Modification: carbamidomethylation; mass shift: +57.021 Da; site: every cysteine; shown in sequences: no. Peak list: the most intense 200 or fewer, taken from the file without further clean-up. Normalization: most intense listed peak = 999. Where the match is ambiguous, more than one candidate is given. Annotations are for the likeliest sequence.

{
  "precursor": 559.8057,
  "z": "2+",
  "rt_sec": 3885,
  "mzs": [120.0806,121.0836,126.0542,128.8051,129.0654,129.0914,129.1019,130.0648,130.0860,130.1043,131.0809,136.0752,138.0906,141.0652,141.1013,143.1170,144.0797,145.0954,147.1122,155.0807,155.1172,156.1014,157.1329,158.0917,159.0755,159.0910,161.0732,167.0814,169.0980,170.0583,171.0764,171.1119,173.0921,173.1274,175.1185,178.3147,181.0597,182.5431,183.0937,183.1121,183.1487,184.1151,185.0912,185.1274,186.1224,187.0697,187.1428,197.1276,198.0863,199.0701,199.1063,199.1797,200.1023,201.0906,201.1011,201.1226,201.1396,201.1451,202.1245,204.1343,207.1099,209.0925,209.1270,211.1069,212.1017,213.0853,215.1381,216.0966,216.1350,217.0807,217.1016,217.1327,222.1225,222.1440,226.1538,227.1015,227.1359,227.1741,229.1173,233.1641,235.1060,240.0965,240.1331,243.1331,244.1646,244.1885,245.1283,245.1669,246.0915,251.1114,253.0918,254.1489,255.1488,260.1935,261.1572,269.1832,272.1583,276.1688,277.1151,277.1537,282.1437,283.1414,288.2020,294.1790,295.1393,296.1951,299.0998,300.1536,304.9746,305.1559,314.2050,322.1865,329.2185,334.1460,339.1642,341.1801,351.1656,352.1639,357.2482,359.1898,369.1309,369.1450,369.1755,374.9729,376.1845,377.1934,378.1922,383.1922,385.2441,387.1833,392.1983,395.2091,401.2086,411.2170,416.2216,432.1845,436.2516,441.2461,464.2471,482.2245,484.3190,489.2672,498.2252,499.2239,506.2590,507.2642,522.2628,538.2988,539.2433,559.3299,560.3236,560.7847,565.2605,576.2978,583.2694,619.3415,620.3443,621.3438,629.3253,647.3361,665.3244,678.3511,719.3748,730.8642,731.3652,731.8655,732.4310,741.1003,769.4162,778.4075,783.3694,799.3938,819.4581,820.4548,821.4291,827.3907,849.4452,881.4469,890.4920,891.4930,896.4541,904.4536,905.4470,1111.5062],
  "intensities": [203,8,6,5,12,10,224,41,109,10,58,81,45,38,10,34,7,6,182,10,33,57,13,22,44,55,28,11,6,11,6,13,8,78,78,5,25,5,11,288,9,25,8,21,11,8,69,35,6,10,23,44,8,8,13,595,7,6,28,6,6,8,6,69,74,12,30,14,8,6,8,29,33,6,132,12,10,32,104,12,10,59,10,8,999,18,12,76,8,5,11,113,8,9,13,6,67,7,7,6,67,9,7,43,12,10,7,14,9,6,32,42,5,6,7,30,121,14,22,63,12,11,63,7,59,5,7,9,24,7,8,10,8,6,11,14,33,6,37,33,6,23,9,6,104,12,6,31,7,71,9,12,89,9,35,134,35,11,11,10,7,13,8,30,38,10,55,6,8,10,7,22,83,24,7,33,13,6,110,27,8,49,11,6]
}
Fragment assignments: 147.1122 [y1], 244.1646 [y2], 359.1898 [y3], 506.2590 [y4], 619.3415 [y5], 732.4310 [y6], 819.4581 [y7], 890.4920 [y8], 229.1173 [b2], 300.1536 [b3], 387.1833 [b4], 129.1019 [y1-H2O], 130.0860 [y1-NH3], 226.1538 [y2-H2O], 227.1359 [y2-NH3], 341.1801 [y3-H2O], 211.1069 [b2-H2O], 282.1437 [b3-H2O], 369.1755 [b4-H2O], 201.1226 [a2], 272.1583 [a3], 131.0809 [internal AS-CO], 141.0652 [internal AS-H2O], 143.1170 [internal VA-CO], 159.0755 [internal AS], 171.1119 [internal VA], 185.0912 [internal DP-CO], 199.1797 [internal LL-CO], 213.0853 [internal DP], 227.1741 [internal LL], 233.1641 [internal LF-CO], 261.1572 [internal LF], 296.1951 [internal SLL-H2O], 314.2050 [internal SLL], 376.1845 [internal LFD], 385.2441 [internal ASLL], 489.2672 [internal LLFD], 120.0806 [imm(F)], 121.0836 [imm(F) M+1], 130.1043 [y1-H2O M+1], 202.1245 [a2 M+1], 245.1669 [y2 M+1], 507.2642 [y4 M+1], 620.3443 [y5 M+1], 621.3438 [y5 M+2], 820.4548 [y7 M+1], 891.4930 [y8 M+1]
Suggested sequence: EVASLLFDPK
Confidence: confident, 99%
Other contenders: none in contention
Modified residues: none | Molecular formula: C52H83N11O16 | Calculated monoisotopic mass: 1117.6019 Da | Error: -4.5 ppm | Cleavages seen: 8 of 9 | Source protein: HEAT repeat-containing protein 1 (Heatr1, G3X9B1) | Location: 25-34 | Neutral mass: 1117.597 Da | Order taken from the database: E1-V2

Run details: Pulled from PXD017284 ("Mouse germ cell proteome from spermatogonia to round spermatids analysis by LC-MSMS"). Derived from Mus musculus. The sample: material: male germ cells; fraction: fraction 2. Peptides were generated by digestion with trypsin. Instrument: Q Exactive HF; fragmentation: HCD.